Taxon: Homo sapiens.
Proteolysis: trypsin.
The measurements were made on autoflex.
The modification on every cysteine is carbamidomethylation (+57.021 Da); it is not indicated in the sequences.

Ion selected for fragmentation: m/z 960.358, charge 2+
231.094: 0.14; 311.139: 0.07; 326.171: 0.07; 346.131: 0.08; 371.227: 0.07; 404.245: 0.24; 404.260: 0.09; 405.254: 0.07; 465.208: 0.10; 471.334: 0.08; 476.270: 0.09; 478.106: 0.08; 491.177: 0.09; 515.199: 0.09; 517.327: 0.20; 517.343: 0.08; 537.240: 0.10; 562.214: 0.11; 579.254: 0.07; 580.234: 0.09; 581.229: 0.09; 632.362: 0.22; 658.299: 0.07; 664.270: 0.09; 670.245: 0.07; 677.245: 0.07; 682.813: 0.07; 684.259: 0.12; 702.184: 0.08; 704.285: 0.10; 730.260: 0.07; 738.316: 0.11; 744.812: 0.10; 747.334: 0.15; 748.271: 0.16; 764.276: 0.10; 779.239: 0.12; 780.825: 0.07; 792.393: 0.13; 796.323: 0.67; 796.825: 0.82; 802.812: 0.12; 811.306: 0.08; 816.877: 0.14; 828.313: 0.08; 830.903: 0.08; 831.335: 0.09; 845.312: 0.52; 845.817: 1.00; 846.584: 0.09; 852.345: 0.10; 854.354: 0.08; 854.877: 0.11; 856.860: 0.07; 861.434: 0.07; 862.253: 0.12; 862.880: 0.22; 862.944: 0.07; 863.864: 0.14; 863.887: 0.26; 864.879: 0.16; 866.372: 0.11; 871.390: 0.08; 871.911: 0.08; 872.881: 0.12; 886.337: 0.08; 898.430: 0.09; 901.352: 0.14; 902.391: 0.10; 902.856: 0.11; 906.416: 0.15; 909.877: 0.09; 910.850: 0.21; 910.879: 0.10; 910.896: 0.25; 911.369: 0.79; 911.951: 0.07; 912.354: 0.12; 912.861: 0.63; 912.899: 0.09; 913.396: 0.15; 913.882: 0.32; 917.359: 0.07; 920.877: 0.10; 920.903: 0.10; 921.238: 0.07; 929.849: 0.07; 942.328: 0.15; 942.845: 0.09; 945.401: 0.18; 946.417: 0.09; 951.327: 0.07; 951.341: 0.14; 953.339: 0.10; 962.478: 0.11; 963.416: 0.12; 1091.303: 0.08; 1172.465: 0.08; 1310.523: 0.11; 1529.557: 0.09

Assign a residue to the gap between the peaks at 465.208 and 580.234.
The gap equals 115.026 and corresponds to aspartate (D), which has a residue mass of 115.027.

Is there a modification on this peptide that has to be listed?
Yes, the following: phosphorylation on S6 and phosphorylation on S9.

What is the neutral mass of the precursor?
(m/z − 1.00728) × 2 = 1918.701 Da.

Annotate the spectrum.
845.817 y14 2+ M+1, 796.825 y14-H3PO4 2+ M+1, 911.369 precursor-H3PO4 2+, 796.323 y14-H3PO4 2+, 845.312 y14 2+, 404.245 y4, 632.362 y6, 517.327 y5, 231.094 b2, 951.341 precursor-H2O 2+, 862.253 b7, 562.214 b5-H2O, 465.208 b4, 764.276 b7-H3PO4, 898.430 y8, 580.234 b5, 702.184 b11 2+, 1091.303 b9-H3PO4, 371.227 internal-LGIS

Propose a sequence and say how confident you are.
- TEPHDS[+79.9663]DCS[+79.9663]VDLGISK, probability 99%

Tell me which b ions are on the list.
b2, b4, b5, b7 and b11.

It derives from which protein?
Erbin (ERBIN, Q96RT1), residues 836 to 851.

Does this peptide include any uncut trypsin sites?
None.

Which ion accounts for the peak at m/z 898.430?
The ion y8 gives the peak at m/z 898.430; it corresponds to the last 8 residues (SVDLGISK), charge 1+.